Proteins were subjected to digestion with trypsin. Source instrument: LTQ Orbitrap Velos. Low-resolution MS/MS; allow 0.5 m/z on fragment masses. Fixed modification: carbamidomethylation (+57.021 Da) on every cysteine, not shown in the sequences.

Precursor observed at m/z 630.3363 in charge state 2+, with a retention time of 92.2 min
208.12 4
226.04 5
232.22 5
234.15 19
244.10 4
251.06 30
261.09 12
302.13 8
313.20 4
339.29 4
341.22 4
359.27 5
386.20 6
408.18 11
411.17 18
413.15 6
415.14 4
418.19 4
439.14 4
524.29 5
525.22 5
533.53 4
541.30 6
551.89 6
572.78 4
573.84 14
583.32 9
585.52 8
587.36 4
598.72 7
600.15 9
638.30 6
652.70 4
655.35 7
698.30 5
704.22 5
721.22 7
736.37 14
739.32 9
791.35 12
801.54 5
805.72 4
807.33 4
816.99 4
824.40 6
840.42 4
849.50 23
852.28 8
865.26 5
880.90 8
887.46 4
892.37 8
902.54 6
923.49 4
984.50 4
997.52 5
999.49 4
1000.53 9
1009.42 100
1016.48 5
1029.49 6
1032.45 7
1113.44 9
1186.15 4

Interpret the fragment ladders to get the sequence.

Charge 2+ and m/z 630.3363 put the neutral mass of the precursor at 1258.658 Da.

y series, read from the C-terminus, starting from water plus a proton (19.018):
y2 261.09: +242.07 = possibly E + L/I, or K/Q + N (order not shown)
y3 408.18: +147.09 = F
y ion 736.37: +328.19 = residues left unassigned
y ion 849.50: +113.13 = L/I
y ion 1009.42: +159.92 = C(+57.02)
Final y -> MH+: 250.25 = possibly H + L/I, or S + Y (order not shown)

b fragments, read from the N-terminus, starting with one proton (1.007):
b2 251.06: +250.05 = possibly H + L/I, or S + Y (order not shown)
b3 411.17: +160.11 = C(+57.02)
b4 524.29: +113.12 = L/I
b5 638.30: +114.01 = N
b6 739.32: +101.02 = T
b7 852.28: +112.96 = L/I
b8 999.49: +147.21 = F
b9 1113.44: +113.95 = N
Last b -> MH+ - H2O (whole peptide): 128.21 = K/Q

Reading, N- to C-terminus: {250.05}CLNTLFN(K/Q) (unresolved stretches are given as masses). Mass does not tell L from I, so L stands for either.

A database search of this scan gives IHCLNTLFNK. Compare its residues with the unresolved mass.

IH weighs 250.143, for the gap of 250.05.
Peptide mass: 1258.649 Da (calculated).

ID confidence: 99%
Identified fragments:
261.09 → y2
408.18 → y3
736.37 → y6
849.50 → y7
1009.42 → y8
573.84 → y9(2+)
251.06 → b2
411.17 → b3
524.29 → b4
638.30 → b5
739.32 → b6
852.28 → b7
999.49 → b8
1113.44 → b9
244.10 → y2-NH3
721.22 → b6-H2O
824.40 → a7